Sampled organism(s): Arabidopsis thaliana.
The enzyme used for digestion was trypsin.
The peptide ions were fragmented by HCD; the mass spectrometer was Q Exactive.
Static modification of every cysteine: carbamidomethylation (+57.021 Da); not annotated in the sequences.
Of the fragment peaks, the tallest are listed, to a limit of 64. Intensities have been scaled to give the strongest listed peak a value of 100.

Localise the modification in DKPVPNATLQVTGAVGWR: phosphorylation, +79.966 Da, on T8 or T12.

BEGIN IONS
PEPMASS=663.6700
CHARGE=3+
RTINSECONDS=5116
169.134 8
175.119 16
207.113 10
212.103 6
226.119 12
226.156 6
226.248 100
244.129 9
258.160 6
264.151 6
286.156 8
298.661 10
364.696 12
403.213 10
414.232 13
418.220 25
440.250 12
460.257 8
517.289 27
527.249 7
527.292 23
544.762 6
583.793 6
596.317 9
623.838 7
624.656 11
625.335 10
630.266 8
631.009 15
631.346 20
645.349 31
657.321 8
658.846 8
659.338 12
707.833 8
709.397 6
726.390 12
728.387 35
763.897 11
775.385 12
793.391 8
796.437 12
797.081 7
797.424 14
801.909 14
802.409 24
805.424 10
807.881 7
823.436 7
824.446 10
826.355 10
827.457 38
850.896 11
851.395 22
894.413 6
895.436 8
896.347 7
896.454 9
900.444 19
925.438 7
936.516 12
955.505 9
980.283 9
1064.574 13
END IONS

There is a fit between y7 at 826.355, b9 at 936.516 and b10 at 1064.574 and T12, and none between y7 at 826.355, b9 at 936.516 and b10 at 1064.574 and T8. The site turns out to be T12: DKPVPNATLQVT[+79.9663]GAVGWR.

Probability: 99%
Peaks accounted for: 175.119 -> y1, 418.220 -> y3, 517.289 -> y4, 645.349 -> y6, 826.355 -> y7, 925.438 -> y8, 527.249 -> y9 2+, 583.793 -> y10 2+, 775.385 -> y14 2+, 244.129 -> b2, 440.250 -> b4, 823.436 -> b8, 936.516 -> b9, 1064.574 -> b10, 286.156 -> y5-NH3 2+, 728.387 -> y7-H3PO4, 364.696 -> y7-H3PO4 2+, 827.457 -> y8-H3PO4, 414.232 -> y8-H3PO4 2+, 955.505 -> y9-H3PO4, 726.390 -> y14-H3PO4 2+, 824.446 -> y16-H3PO4 2+, 226.119 -> b2-H2O, 805.424 -> b8-H2O, 403.213 -> b8-H2O 2+, 623.838 -> b12-H3PO4 2+, 631.009 -> prec-H3PO4 3+, 212.103 -> internal PN, 226.156 -> internal KP, 625.335 -> internal PNATLQ, 631.346 -> prec-H3PO4 3+ 13C